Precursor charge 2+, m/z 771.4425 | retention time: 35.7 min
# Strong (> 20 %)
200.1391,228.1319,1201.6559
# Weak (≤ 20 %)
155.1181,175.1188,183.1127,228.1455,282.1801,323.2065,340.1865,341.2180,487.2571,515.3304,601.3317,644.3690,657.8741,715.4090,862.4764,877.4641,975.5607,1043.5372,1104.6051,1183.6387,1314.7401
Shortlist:
#1 NIIPELFAENLIR | probable, 90%
Elemental formula: C71H116N18O20 | Calculated mass: 1540.8613 Da | Mass error: +5.9 ppm | Bond coverage: 9 of 12 | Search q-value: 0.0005 | Measured neutral mass: 1540.870 Da
What each peak is: 175.1188 y1; 515.3304 y4; 644.3690 y5; 715.4090 y6; 862.4764 y7; 975.5607 y8; 1104.6051 y9; 1201.6559 y10; 601.3317 y10^2; 1314.7401 y11; 657.8741 y11^2; 228.1319 b2; 341.2180 b3; 1183.6387 y10-H2O; 323.2065 b3-H2O; 200.1391 a2; 340.1865 internal IPE; 487.2571 internal PELF

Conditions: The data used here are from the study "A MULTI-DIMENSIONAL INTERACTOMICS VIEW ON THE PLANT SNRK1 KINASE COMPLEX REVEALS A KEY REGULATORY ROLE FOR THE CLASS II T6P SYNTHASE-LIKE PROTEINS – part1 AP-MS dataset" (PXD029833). The sample originates from Arabidopsis thaliana. The protease used was trypsin.